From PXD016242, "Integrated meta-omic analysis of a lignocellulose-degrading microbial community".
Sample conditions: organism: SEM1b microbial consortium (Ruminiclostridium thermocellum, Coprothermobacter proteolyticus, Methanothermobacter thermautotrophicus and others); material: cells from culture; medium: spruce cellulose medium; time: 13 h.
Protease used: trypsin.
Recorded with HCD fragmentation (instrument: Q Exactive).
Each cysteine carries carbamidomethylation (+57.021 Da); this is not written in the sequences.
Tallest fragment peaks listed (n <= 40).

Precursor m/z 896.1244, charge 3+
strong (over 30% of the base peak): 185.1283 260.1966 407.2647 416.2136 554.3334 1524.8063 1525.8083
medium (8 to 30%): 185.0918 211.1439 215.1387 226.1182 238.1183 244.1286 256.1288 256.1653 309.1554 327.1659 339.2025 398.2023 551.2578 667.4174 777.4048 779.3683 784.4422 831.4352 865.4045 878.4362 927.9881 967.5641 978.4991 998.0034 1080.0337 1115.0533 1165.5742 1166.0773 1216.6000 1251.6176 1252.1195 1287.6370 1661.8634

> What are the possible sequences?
{"IAATTAYFDAHGSGENLSNVLFFLK": 0.99}

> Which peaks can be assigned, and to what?
185.1283 = b2, 226.1182 = int. AAT-H2O, 244.1286 = int. AAT, 256.1653 = b3, 260.1966 = y2, 339.2025 = b4-H2O, 407.2647 = y3, 554.3334 = y4, 667.4174 = y5, 831.4352 = y15²⁺, 967.5641 = y8, 998.0034 = y18²⁺, 1115.0533 = y20²⁺, 1165.5742 = y21²⁺, 1166.0773 = y21²⁺ isotope, 1251.6176 = y23²⁺, 1252.1195 = y23²⁺ isotope, 1524.8063 = y14, 1525.8083 = y14 isotope, 1661.8634 = y15